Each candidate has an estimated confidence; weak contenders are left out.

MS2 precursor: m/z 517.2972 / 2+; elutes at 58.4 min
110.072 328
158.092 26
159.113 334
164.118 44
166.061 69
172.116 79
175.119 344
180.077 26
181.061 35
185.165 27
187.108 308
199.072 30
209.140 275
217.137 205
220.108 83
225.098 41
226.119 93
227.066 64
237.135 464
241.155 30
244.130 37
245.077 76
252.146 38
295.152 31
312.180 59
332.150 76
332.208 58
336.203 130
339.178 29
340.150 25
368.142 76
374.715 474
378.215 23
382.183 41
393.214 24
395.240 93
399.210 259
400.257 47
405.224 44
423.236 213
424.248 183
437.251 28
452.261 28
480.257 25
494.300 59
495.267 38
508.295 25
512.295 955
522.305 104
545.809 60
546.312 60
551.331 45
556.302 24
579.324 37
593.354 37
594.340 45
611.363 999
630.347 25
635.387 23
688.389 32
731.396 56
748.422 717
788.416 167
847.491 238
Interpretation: SVVHVLSHR [secure, 99%]
Mods: none; Chemical formula: C45H76N16O12; Theoretical neutral mass: 1032.5829 Da; Precursor error: -2.9 ppm; Cleavages seen: 7 of 8; Species: Homo sapiens; Precursor neutral mass: 1032.580 Da; Order not shown by the fragments: S1-V2
Interpreted peaks: {"imm(H)": 110.072, "y1-NH3": 158.092, "a2": 159.113, "y1": 175.119, "b2": 187.108, "VH-CO internal": 209.140, "SH internal": 225.098, "VH internal": 237.135, "y2-NH3": 295.152, "y2": 312.180, "VVH internal": 336.203, "y6²⁺": 374.715, "y3-NH3": 382.183, "a4": 395.240, "y3": 399.210, "b4-H2O": 405.224, "b4": 423.236, "y7²⁺": 424.248, "HVLS internal": 437.251, "y4-NH3": 495.267, "precursor-H2O²⁺": 508.295, "y4": 512.295, "b5": 522.305, "y5-H2O": 593.354, "y5-NH3": 594.340, "y5": 611.363, "b6": 635.387, "y6-NH3": 731.396, "y6": 748.422, "y7": 847.491}

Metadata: The sample was sourced from Homo sapiens. For these spectra the fragmentation method was HCD.